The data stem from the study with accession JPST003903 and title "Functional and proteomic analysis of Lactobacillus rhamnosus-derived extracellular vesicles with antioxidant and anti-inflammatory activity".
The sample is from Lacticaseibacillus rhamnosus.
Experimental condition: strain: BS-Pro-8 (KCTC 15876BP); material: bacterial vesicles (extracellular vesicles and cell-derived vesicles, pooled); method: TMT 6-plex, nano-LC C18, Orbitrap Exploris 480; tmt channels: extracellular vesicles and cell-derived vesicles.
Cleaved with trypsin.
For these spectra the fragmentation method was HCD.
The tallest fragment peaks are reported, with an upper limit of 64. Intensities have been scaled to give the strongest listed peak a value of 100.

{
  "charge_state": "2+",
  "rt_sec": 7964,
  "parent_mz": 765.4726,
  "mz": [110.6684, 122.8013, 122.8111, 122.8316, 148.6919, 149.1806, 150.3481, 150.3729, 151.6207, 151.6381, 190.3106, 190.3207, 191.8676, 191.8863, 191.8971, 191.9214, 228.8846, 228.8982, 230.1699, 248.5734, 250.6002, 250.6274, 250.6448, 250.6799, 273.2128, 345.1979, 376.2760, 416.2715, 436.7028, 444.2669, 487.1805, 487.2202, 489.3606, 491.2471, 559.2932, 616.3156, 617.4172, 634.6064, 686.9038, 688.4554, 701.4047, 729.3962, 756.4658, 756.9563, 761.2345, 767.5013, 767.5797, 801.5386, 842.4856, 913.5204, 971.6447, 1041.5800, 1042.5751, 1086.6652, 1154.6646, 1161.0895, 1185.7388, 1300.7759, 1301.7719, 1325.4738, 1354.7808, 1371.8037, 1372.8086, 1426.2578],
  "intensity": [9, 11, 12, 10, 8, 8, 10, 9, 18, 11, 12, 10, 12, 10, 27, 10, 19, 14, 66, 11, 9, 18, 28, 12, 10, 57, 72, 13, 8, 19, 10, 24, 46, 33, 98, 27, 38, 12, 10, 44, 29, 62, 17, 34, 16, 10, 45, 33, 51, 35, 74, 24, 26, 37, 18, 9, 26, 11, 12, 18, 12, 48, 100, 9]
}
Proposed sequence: [TMT6plex]-DVDGIIAQLK[TMT6plex]
Confidence: very strong
Calculated mass: 1528.9230 Da; Mass error: +5.0 ppm; Matched intensity: 58%; Cleavages seen: 9 of 9; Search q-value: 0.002; From protein: Large ribosomal subunit protein bL12 (rplL, A0A2A5L7S3); Taxon: Lacticaseibacillus rhamnosus; Peptide ends: one end was not made by the enzyme; Order not shown by the fragments: none
Fragment ions: 376.2760 y1+ +K[TMT6plex], 489.3606 y2+ +L, 617.4172 y3+ +Q, 688.4554 y4+ +A, 801.5386 y5+ +I, 971.6447 y7+ +GI, 1086.6652 y8+ +D, 1185.7388 y9+ +V, 345.1979 b1+ +[TMT6plex]-D, 444.2669 b2+ +V, 559.2932 b3+ +D, 616.3156 b4+ +G, 729.3962 b5+ +I, 842.4856 b6+ +I, 913.5204 b7+ +A, 1041.5800 b8+ +Q, 1154.6646 b9+ +L, 416.2715 a2+, 701.4047 a5+, 756.4658 precursor-H2O++, 756.9563 precursor-NH3++, 230.1699 whole tag, 1042.5751 b8+ 13C